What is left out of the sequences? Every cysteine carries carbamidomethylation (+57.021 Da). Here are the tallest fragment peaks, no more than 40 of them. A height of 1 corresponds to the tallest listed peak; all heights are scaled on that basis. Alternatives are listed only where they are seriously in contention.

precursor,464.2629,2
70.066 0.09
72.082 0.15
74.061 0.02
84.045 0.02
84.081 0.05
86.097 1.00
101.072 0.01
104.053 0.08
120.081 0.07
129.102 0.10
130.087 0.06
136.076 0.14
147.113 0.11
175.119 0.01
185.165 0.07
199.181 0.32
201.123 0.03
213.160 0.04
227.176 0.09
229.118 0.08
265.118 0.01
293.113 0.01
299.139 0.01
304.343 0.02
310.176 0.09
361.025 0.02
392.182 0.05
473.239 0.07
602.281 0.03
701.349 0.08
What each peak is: y1 +K at 147.113 | y2 +Y at 310.176 | y3 +Y at 473.239 | y4 +E at 602.281 | y5 +V at 701.349 | b2 +LL at 227.176 | y1-H2O at 129.102 | y1-NH3 at 130.087 | a2 at 199.181 | internal-LV-CO at 185.165 | internal-VE-CO at 201.123 | internal-LV at 213.160 | internal-VE at 229.118 | internal-EY-CO at 265.118 | internal-EY at 293.113 | internal-VEY at 392.182 | imm. V at 72.082 | imm. E-H2O at 84.045 | imm. K-NH3 at 84.081 | imm. L/I at 86.097 | imm. Y at 136.076
Peptide: LLVEYYK
Est. probability: 99%
Close rivals: n/a
Mods: none
Formula: C46H70N8O12
Calculated monoisotopic mass: 926.5113 Da
Mass error: -0.1 ppm
Bonds covered: 5 of 6
Peptide ends: one end was not made by the enzyme
Order not shown by the fragments: none

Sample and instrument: The peptides result from digestion with trypsin. The measurements were made on Q Exactive.